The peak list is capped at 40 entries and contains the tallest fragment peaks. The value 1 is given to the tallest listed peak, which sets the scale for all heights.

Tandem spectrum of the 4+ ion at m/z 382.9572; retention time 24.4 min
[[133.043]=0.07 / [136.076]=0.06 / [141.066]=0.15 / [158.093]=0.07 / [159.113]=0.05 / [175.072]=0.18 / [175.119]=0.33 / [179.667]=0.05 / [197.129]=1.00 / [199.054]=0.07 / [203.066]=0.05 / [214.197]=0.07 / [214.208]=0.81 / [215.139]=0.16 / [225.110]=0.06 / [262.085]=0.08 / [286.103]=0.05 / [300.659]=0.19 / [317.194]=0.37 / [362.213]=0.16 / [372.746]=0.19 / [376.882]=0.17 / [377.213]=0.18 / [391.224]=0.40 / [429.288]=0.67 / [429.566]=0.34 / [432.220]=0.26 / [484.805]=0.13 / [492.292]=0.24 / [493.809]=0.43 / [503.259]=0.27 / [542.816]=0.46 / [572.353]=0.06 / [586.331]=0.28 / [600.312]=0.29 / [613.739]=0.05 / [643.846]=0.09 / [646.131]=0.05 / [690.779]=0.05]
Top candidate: ELDSTVRKPADAAR, probability 99%
Molecular formula: C63H109N21O23; Precursor error: -0.5 ppm; Measured neutral mass: 1527.800 Da; Stretches of unproven order: E1-L2, V6-K8
What each peak is: 158.093 [y1-NH3], 175.072 [int. DS-CO], 175.119 [y1], 203.066 [int. DS], 215.139 [a2], 300.659 [y6 2+], 317.194 [y3], 362.213 [y10 3+], 391.224 [y11 3+], 429.566 [y12 3+], 432.220 [y4], 492.292 [y9 2+], 503.259 [y5], 542.816 [y10 2+], 586.331 [y11 2+], 600.312 [y6], 643.846 [y12 2+]

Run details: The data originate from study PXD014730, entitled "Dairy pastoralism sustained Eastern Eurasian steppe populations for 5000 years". Ancient dental calculus from individuals at archaeological sites in the Eastern Eurasian steppe was analysed by shotgun proteomics to detect dietary milk proteins. The aim was to date the onset of ruminant and horse dairying across about 5000 years. Experimental condition: organism: Homo sapiens (ancient); material: dental calculus; extract: demineralized, SP3 protein extraction. Peptides were produced with trypsin as the protease. Run on Q Exactive.